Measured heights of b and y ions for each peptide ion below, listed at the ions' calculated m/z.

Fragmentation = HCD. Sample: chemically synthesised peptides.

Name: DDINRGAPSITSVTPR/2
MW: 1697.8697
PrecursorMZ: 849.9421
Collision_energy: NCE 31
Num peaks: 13
175.119 37 y1
272.172 40 y2
614.289 97 b5
614.302 97 b12^2+
621.352 30 y12^2+
714.360 45 b14^2+
734.915 999 y14^2+
742.348 29 b7
792.429 510 y15^2+
957.536 249 y9
1085.595 223 y11
1227.596 37 b12
1427.713 78 b14

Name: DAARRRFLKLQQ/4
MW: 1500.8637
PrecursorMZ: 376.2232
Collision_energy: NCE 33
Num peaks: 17
147.076 455 y1
187.071 70 b2
242.809 38 b6^3+
258.108 51 b3
285.659 22 b5^2+
291.832 77 b7^3+
329.526 232 b8^3+
363.710 115 b6^2+
372.225 814 b9^3+
409.919 538 b10^3+
415.595 436 y9^3+
437.244 247 b7^2+
452.605 999 b11^3+
493.786 624 b8^2+
557.833 257 b9^2+
614.375 115 b10^2+
622.889 64 y9^2+

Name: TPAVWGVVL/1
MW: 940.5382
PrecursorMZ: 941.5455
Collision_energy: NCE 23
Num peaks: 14
199.108 6 b2
231.170 6 y2
270.145 32 b3
330.239 3 y3
369.213 162 b4
387.260 2 y4
555.293 256 b5
573.340 226 y5
612.314 175 b6
672.408 38 y6
711.382 999 b7
743.445 10 y7
810.451 811 b8
840.498 12 y8

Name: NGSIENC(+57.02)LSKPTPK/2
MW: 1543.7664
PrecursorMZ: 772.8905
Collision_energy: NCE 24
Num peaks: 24
172.072 175 b2
244.166 723 y2
259.104 405 b3
345.213 53 y3
372.188 174 b4
442.266 748 y4
501.230 204 b5
570.361 281 y5
587.300 127 y10^2+
615.273 124 b6
643.842 485 y11^2+
657.393 492 y6
687.358 477 y12^2+
715.869 523 y13^2+
770.477 285 y7
775.304 108 b7
888.388 131 b8
930.508 254 y8
975.420 76 b9
1044.551 800 y9
1103.515 336 b10
1173.593 999 y10
1286.677 260 y11
1301.615 449 b12